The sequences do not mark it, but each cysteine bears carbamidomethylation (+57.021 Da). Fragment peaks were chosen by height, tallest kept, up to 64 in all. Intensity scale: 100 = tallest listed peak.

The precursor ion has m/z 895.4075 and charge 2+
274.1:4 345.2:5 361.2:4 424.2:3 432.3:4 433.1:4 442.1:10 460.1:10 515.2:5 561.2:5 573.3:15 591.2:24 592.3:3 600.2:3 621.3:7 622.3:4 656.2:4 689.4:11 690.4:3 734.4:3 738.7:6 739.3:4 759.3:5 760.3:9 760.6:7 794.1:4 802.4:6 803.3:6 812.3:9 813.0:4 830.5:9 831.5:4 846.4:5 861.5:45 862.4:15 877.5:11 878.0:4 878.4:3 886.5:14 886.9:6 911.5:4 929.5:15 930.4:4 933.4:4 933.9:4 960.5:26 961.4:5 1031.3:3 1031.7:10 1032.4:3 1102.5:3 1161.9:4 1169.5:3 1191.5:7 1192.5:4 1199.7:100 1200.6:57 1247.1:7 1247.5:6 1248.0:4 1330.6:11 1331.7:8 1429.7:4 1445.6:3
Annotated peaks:
- 361.2: y2+ +WR
- 561.2: y4+ +EA
- 689.4: y5+ +Q
- 760.3: y6+ +A
- 861.5: y7+ +T
- 960.5: y8+ +V
- 1031.7: y9+ +A
- 1102.5: y10+ +A
- 1199.7: y11+ +P
- 1330.6: y12+ +M
- 1445.6: y13+ +D
- 274.1: b3+ +TGD
- 345.2: b4+ +A
- 460.1: b5+ +D
- 591.2: b6+ +M
- 759.3: b8+ +PA
- 830.5: b9+ +A
- 929.5: b10+ +V
- 1429.7: b15+
- 442.1: b5-H2O+
- 573.3: b6-H2O+
- 812.3: b9-H2O+
- 911.5: b10-H2O+
- 802.4: a9+
- 886.5: precursor-H2O++
- 592.3: b6+ 13C
- 690.4: y5+ 13C
- 831.5: b9+ 13C
- 862.4: y7+ 13C
- 930.4: b10+ 13C
- 961.4: y8+ 13C
- 1200.6: y11+ 13C
- 1331.7: y12+ 13C
Sequence: TGDADMPAAVTAQEAWR
How sure: high
Competing matches: nothing close
Modifications: none
Cleavages seen: 12 of 16
Neutral mass: 1788.800 Da
Order taken from the database: T1-D3, E14-A15, W16-R17

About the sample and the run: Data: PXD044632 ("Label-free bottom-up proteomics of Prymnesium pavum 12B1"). Sample: Prymnesium parvum. Recorded for this sample: strain: 12B1; material: lyophilized cell pellet; extract: tryptic peptides (urea/SDS lysate). The peptides result from digestion with trypsin. For these measurements the instrument was Orbitrap Fusion and fragmentation was done by CID. Fragment tolerance: 0.5 m/z.